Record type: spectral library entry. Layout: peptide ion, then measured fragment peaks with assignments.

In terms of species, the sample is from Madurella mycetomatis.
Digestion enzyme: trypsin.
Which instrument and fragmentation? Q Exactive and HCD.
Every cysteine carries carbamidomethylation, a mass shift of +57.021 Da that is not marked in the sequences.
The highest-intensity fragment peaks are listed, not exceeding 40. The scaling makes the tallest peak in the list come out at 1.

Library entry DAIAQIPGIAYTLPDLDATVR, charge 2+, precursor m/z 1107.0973
151.581 = 0.053
155.082 = 0.049 "int PG"
200.102 = 0.154 "int AQ"
268.166 = 0.135 "int IPG"
272.157 = 0.070 "a3"
300.156 = 0.584 "b3"
313.189 = 0.106 "int IAQ"
315.130 = 0.110
361.011 = 0.074
371.192 = 0.227 "b4"
395.715 = 0.092
413.166 = 0.080
429.110 = 0.080
446.272 = 0.344 "y4"
499.253 = 0.159 "b5"
561.842 = 0.097
674.380 = 0.277 "y6"
886.461 = 0.295 "y8"
887.454 = 0.103
1100.608 = 0.113 "y10"
1263.640 = 0.118 "y11"
1334.698 = 0.125 "y12"
1335.702 = 0.134 "y12 M+1"
1557.822 = 0.115
1601.857 = 1.000 "y15"
Confidence in the match: 0.99